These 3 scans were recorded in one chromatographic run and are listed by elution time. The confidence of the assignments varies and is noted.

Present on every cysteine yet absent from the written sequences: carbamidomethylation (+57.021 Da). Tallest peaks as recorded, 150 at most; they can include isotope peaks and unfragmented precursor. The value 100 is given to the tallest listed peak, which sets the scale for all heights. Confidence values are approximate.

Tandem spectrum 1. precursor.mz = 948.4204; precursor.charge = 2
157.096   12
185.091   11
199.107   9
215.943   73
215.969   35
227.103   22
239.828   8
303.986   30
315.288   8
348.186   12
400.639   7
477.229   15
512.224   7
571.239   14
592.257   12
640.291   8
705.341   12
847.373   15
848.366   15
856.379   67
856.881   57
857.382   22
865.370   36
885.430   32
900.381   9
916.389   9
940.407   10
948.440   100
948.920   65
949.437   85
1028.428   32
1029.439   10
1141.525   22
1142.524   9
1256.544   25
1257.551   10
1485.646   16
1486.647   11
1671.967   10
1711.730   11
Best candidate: PSPETQDLYCLDENSK
Certainty: 99%
Elemental formula: C79H122N20O32S
Cleavages seen: 10 of 15
Source protein: Tyrosine-protein kinase receptor (NTRK2, A0A3Q1LT44)
Protein positions: 167-182
Order taken from the database: P1-S2, P3-E4, T5-Q6, N14-K16
Explained peaks:
| m/z | ion |
|---|---|
| 157.10 | a2 |
| 185.09 | b2 |
| 199.11 | int PE-CO |
| 227.10 | int PE |
| 348.19 | y3 |
| 477.23 | y4 |
| 592.26 | y5 |
| 640.29 | b6 |
| 705.34 | y6 |
| 856.38 | y14^2+ |
| 856.88 | y14^2+ isotope |
| 857.38 | y14^2+ 2nd isotope |
| 865.37 | y7 |
| 1028.43 | y8 |
| 1029.44 | y8 isotope |
| 1141.53 | y9 |
| 1142.52 | y9 isotope |
| 1256.54 | y10 |
| 1257.55 | y10 isotope |
| 1485.65 | y12 |
| 1486.65 | y12 isotope |
| 1711.73 | y14 |

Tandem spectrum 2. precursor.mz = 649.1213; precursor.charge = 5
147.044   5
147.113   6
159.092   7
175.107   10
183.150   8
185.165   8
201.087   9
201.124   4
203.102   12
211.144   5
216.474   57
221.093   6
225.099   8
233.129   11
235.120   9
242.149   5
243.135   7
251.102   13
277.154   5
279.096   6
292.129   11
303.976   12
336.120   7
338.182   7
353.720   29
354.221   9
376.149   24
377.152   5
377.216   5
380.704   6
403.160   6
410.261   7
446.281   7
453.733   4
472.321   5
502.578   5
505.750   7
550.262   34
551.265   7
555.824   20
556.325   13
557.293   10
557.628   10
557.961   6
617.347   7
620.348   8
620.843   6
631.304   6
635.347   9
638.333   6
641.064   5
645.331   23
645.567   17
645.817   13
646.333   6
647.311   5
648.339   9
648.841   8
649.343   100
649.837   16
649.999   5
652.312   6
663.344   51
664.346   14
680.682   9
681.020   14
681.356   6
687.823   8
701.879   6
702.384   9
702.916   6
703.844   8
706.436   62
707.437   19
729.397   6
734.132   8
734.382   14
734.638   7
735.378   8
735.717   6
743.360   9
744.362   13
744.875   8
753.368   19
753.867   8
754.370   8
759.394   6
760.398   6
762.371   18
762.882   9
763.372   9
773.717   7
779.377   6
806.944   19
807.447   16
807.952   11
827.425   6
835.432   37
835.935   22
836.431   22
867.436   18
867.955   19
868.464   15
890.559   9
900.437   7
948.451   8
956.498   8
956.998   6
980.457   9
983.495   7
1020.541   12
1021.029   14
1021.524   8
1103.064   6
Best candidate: HSLPDLPYDYGALEPHINAQIM[Oxidation]QLHHSK via the M+1 peak
Certainty: 55%
Explained peaks:
| m/z | ion |
|---|---|
| 147.11 | y1 |
| 225.10 | b2 |
| 242.15 | int GAL |
| 292.13 | int YGA |
| 336.12 | int DYG |
| 338.18 | b3 |
| 376.15 | int PYD |
| 377.15 | int PYD isotope |
| 380.70 | b7^2+ |
| 550.26 | b5 |
| 551.27 | b5 isotope |
| 557.29 | y14^3+ |
| 557.63 | y14^3+ isotope |
| 557.96 | y14^3+ 2nd isotope |
| 635.35 | a6 |
| 645.33 | precursor-H2O^5+ |
| 663.34 | b6 |
| 664.35 | b6 isotope |
| 680.68 | y18^3+ |
| 681.02 | y18^3+ isotope |
| 681.36 | y18^3+ 2nd isotope |
| 835.43 | y14^2+ |
| 835.94 | y14^2+ isotope |
| 836.43 | y14^2+ 2nd isotope |
| 956.50 | y16^2+ |
| 957.00 | y16^2+ isotope |
| 983.50 | y17-NH3^2+ |
| 1020.54 | y18^2+ |

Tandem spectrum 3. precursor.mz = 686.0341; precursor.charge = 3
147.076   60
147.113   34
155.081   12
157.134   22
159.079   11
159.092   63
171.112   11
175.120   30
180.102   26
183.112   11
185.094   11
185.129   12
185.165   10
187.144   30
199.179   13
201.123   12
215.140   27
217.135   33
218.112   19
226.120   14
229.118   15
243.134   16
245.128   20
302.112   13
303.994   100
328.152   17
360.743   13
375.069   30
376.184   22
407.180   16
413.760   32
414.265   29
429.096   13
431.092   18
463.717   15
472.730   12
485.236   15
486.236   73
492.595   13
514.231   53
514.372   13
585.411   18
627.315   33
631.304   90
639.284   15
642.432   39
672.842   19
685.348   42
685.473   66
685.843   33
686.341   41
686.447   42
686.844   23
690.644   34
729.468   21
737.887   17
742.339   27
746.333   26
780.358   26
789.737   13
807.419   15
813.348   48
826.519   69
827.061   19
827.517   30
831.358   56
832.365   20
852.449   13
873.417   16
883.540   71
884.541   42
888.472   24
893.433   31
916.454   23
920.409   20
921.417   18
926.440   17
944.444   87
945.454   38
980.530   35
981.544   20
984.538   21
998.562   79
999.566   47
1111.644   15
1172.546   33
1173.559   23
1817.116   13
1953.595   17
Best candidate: AN[Deamidated]DRSNATLLDGPSGALLLR via the M+1 peak
Certainty: 45%
Next best: ANDRSN[Deamidated]ATLLDGPSGALLLR via the M+1 peak (prob. 45%)
Source protein: Vasopressin-neurophysin 2-copeptin (AVP, P01180)
Protein positions: 128-147
Explained peaks, assuming the first:
| m/z | ion |
|---|---|
| 159.08 | a2 |
| 175.12 | y1 |
| 407.18 | b8-H2O^2+ |
| 413.76 | y8^2+ |
| 414.27 | y8^2+ isotope |
| 463.72 | b9-H2O^2+ |
| 472.73 | b9^2+ |
| 514.37 | y4 |
| 585.41 | y5 |
| 642.43 | y6 |
| 729.47 | y7 |
| 813.35 | b8-H2O |
| 826.52 | y8 |
| 827.52 | y8 isotope |
| 831.36 | b8 |
| 832.37 | b8 isotope |
| 883.54 | y9 |
| 884.54 | y9 isotope |
| 916.45 | a9 |
| 926.44 | b9-H2O |
| 944.44 | b9 |
| 945.45 | b9 isotope |
| 998.56 | y10 |
| 999.57 | y10 isotope |
| 1111.64 | y11 |
| 1172.55 | b11 |
| 1173.56 | b11 isotope |

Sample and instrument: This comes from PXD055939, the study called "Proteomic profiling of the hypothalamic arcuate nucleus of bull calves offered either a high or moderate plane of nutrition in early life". In terms of species, the sample is from Bos taurus. The study asks how a high versus moderate plane of nutrition from 2 to 12 weeks of age affects the proteome of the hypothalamic arcuate nucleus in dairy bull calves, in the context of earlier reproductive development. Arcuate nucleus tissue was collected at 12 weeks of age from calves in both diet groups and analysed by label-free proteomics, alongside miRNA and mRNA sequencing. The sample: material: hypothalamic arcuate nucleus. Proteins were proteolysed with trypsin. Run on Q Exactive HF, fragmented with HCD.